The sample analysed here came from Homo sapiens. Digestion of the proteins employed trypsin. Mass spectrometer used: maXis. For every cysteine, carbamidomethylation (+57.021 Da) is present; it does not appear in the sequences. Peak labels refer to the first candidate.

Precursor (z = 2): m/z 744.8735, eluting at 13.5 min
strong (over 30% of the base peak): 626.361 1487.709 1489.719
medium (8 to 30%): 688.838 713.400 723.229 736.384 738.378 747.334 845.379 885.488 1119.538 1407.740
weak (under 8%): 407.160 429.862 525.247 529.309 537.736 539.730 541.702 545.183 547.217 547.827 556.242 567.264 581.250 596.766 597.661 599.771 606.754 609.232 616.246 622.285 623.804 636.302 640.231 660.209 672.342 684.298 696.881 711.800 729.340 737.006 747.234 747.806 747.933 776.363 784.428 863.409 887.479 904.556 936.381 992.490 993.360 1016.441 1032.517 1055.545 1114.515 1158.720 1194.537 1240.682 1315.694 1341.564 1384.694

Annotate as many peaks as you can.
529.309 is y5, 626.361 is y6 +P, 713.400 is y7 +S, 784.428 is y8 +A, 885.488 is y9 +T, 1032.517 is y10 +M(ox), 1119.538 is y11 +S, 776.363 is b8, 863.409 is b9 +S, 1114.515 is b12 +PPG, 1055.545 is y11-CH4SO, 845.379 is b9-H2O, 407.160 is internal ASM(ox)T

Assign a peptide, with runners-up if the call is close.
LGQASM(ox)TASPPGSLR [0.90]

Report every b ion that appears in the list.
b8, b9 and b12.

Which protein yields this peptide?
Lymphocyte activation gene 3 protein (LAG3, P18627), residues 166 to 180.

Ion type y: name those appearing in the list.
y5, y6, y7, y8, y9, y10 and y11.